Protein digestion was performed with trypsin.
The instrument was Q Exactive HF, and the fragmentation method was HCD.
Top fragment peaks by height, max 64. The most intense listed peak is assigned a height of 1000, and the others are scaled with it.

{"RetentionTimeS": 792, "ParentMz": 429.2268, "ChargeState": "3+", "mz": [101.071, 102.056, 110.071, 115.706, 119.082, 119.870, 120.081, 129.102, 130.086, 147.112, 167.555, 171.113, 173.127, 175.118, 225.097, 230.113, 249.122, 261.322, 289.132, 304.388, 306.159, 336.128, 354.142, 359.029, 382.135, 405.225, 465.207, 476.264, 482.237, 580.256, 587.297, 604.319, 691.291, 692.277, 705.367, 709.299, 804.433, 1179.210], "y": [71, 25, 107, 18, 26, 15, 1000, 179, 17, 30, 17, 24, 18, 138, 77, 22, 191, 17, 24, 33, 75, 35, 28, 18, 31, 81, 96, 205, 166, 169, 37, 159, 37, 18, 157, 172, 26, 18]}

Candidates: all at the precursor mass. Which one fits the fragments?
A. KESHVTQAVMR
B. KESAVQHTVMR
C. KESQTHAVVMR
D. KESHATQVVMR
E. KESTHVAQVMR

A, peptide KESHVTQAVMR. b and y ions with a match: 8 for A, 3 for B, 3 for C, 5 for D and 4 for E.

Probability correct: 0.99
Peak labels:
- y4+, 476.264
- b4+, 482.237
- y5+, 604.319
- y6+, 705.367
- y1+, 175.118
- imm. H, 110.071
- b4-NH3+, 465.207
- y3+, 405.225
- y2+, 306.159
- imm. Q, 101.071
- y5-NH3+, 587.297
- y7+, 804.433
- imm. E, 102.056
- y2-NH3+, 289.132